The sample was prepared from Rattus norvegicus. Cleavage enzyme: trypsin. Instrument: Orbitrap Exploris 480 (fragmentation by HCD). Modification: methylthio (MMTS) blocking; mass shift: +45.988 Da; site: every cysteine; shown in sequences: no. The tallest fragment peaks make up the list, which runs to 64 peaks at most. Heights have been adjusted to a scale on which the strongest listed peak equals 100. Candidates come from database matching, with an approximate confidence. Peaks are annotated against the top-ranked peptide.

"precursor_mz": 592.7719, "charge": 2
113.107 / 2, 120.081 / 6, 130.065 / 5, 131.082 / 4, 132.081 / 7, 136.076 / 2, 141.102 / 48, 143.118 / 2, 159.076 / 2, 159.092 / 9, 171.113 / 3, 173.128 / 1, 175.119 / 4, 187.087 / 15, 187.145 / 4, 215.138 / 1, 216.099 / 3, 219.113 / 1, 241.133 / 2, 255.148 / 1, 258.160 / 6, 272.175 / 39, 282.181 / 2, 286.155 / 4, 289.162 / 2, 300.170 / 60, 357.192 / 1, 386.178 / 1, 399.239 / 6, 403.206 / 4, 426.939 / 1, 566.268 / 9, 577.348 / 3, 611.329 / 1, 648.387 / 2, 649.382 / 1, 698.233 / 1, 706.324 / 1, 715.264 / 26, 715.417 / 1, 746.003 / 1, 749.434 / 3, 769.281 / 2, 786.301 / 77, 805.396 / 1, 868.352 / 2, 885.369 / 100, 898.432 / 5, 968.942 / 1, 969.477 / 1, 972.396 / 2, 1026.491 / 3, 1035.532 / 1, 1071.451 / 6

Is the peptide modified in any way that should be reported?
No.

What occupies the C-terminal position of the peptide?
It is arginine (R).

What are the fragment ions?
imm(Y) = 136.076; int VA-CO = 143.118; imm(W) = 159.092; int VA = 171.113; y(1) = 175.119; int WV-CO = 258.160; a(2) = 272.175; int WV = 286.155; y(3) = 289.162; b(2) = 300.170; int WVA = 357.192; y(4)-NH3 = 386.178; b(3) = 399.239; y(4) = 403.206; y(5) = 566.268; y(6)-NH3 = 698.233; y(6) = 715.264; y(7)-NH3 = 769.281; y(7) = 786.301; y(8)-NH3 = 868.352; y(8) = 885.369; y(9) = 1071.451

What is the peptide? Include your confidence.
LWVACYNGGR (99%)
Likely also present: SAGACTAAAFLR (2+, m/z 592.78): b(2) = 159.076; b(3) = 216.099; y(5) = 577.348; y(6) = 648.387; y(7) = 749.434; y(8) = 898.432; y(10) = 1026.491